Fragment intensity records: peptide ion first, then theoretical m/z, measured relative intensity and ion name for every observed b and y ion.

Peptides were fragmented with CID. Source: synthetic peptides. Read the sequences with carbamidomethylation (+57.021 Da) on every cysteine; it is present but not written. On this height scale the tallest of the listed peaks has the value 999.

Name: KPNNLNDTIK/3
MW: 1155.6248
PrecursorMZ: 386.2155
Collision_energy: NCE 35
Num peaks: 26
147.113 40 y1+
181.126 4 y3++
226.155 158 b2+
238.639 36 y4++
260.197 34 y2+
284.166 583 b5++
295.661 87 y5++
340.198 24 b3+
341.188 228 b6++
352.203 182 y6++
361.245 78 y3+
398.701 74 b7++
409.224 24 y7++
449.225 75 b8++
454.241 561 b4+
466.246 180 y8++
476.271 337 y4+
505.767 35 b9++
514.772 13 y9++
567.325 79 b5+
590.314 999 y5+
681.368 11 b6+
703.398 14 y6+
796.395 2 b7+
817.441 2 y7+
897.442 3 b8+

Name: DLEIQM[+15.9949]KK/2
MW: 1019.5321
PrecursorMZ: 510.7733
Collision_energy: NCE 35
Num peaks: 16
147.113 27 y1+
229.118 469 b2+
275.208 59 y2+
332.197 124 y5++
358.161 513 b3+
396.718 598 y6++
422.243 252 y3+
453.260 999 y7++
471.245 185 b4+
550.302 396 y4+
599.304 273 b5+
663.386 976 y5+
746.339 78 b6+
792.428 745 y6+
874.434 80 b7+
905.512 2 y7+

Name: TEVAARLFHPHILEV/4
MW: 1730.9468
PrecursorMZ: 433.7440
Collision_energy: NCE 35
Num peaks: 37
231.098 218 b2+
247.129 76 y2+
282.161 9 y7+++
305.682 16 y5++
330.166 42 b3+
331.184 16 y8+++
342.522 84 b9+++
354.208 40 y6++
360.213 40 y3+
368.878 53 y9+++
371.216 33 b7++
374.873 99 b10+++
420.560 112 b11+++
420.912 112 y10+++
422.737 156 y7++
444.591 11 y11+++
458.254 346 b12+++
468.270 27 y12+++
472.240 5 b5+
473.297 14 y4+
495.949 999 b13+++
496.272 545 y8++
501.293 321 y13+++
513.280 91 b9++
544.307 85 y14+++
628.341 115 b6+
630.336 304 b11++
630.864 304 y10++
666.383 8 y11++
686.878 339 b12++
707.409 13 y6+
741.425 5 b7+
743.420 125 b13++
751.436 11 y13++
807.941 2 b14++
888.494 7 b8+
1025.553 4 b9+

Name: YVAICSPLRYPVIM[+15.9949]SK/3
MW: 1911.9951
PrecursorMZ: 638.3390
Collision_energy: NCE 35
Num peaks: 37
191.094 1 y3++
234.145 2 y2+
263.139 67 b2+
297.170 1 y5++
334.176 26 b3+
345.696 5 y6++
381.180 2 y3+
427.228 1 y7++
447.260 11 b4+
494.264 5 y4+
505.279 7 y8++
530.784 10 b9++
561.821 4 y9++
593.333 5 y5+
607.291 9 b5+
610.347 29 y10++
612.316 21 b10++
653.863 33 y11++
690.385 17 y6+
694.323 4 b6+
710.376 3 b12++
733.878 169 y12++
766.918 1 b13++
790.420 117 y13++
791.376 23 b7+
825.939 999 y14++
840.436 2 b14++
853.449 5 y7+
875.473 29 y15++
883.952 5 b15++
904.460 1 b8+
1009.550 1 y8+
1060.561 1 b9+
1122.634 1 y9+
1219.687 1 y10+
1223.624 2 b10+
1419.745 1 b12+

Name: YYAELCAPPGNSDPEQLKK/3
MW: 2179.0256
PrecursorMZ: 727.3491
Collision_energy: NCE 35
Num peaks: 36
275.208 9 y2+
323.200 3 y5++
327.134 96 b2+
371.727 129 y6++
388.292 18 y3+
398.171 44 b3+
429.240 9 y7++
516.350 13 y4+
527.214 53 b4+
558.288 22 y10++
606.815 50 y11++
640.298 104 b5+
645.393 15 y5+
655.341 474 y12++
690.859 163 y13++
742.446 73 y6+
770.875 474 y14++
800.328 62 b6+
827.417 347 y15++
857.473 6 y7+
871.365 97 b7+
927.457 999 y17++
944.505 8 y8+
968.418 22 b8+
1008.988 55 y18++
1017.467 9 b18++
1058.548 1 y9+
1065.471 2 b9+
1115.569 4 y10+
1122.492 3 b10+
1212.622 4 y11+
1236.535 4 b11+
1309.675 15 y12+
1380.712 3 y13+
1438.594 14 b13+
1540.742 2 y14+

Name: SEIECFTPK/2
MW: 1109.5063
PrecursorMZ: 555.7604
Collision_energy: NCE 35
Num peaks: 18
217.082 389 b2+
244.166 271 y2+
326.660 4 y5++
330.166 140 b3+
345.213 290 y3+
391.181 6 y6++
447.723 498 y7++
459.209 131 b4+
492.282 92 y4+
512.244 38 y8++
619.239 47 b5+
652.312 271 y5+
766.308 189 b6+
781.355 682 y6+
867.355 320 b7+
894.439 999 y7+
964.408 16 b8+
1023.482 3 y8+

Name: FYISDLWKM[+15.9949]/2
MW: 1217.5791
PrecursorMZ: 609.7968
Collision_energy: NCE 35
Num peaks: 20
294.148 179 y2+
297.159 2 y4++
311.139 739 b2+
354.673 5 y5++
398.189 14 y6++
424.223 172 b3+
454.731 95 y7++
480.228 269 y3+
511.255 66 b4+
527.274 24 b8++
536.263 37 y8++
593.312 172 y4+
626.282 72 b5+
708.339 183 y5+
739.366 125 b6+
795.371 857 y6+
908.455 999 y7+
925.445 196 b7+
1053.540 157 b8+
1071.518 31 y8+

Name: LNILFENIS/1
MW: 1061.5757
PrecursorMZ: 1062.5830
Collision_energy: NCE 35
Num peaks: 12
333.177 1 y3+
341.218 11 b3+
454.302 18 b4+
462.219 3 y4+
601.371 31 b5+
609.288 47 y5+
722.372 22 y6+
730.413 101 b6+
835.456 36 y7+
844.456 217 b7+
949.499 21 y8+
957.540 999 b8+

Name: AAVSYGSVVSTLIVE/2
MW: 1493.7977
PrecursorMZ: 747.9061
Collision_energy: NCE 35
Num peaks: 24
242.150 40 b3+
247.129 263 y2+
329.182 70 b4+
360.213 103 y3+
473.297 92 y4+
492.245 87 b5+
549.267 47 b6+
574.345 134 y5+
636.299 136 b7+
661.377 865 y6+
735.367 330 b8+
760.445 316 y7+
834.436 692 b9+
859.513 207 y8+
921.468 91 b10+
946.546 54 y9+
1003.567 130 y10+
1022.515 83 b11+
1135.599 177 b12+
1166.630 93 y11+
1248.683 999 b13+
1253.662 189 y12+
1347.752 442 b14+
1352.731 2 y13+

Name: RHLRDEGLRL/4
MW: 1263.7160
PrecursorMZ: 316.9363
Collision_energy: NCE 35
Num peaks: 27
132.102 8 y1+
147.587 122 b2++
188.456 27 b4+++
201.147 6 y3++
204.129 3 b3++
226.798 237 b5+++
229.658 6 y4++
269.812 77 b6+++
282.180 19 b4++
286.831 4 y7+++
288.819 999 b7+++
294.167 49 b2+
294.179 49 y5++
324.526 4 y8+++
339.693 52 b5++
370.212 9 y9+++
378.548 96 b9+++
401.287 53 y3+
404.215 29 b6++
407.251 2 b3+
429.743 103 y7++
432.725 106 b7++
458.309 48 y4+
486.285 233 y8++
489.267 9 b8++
554.815 2 y9++
587.351 18 y5+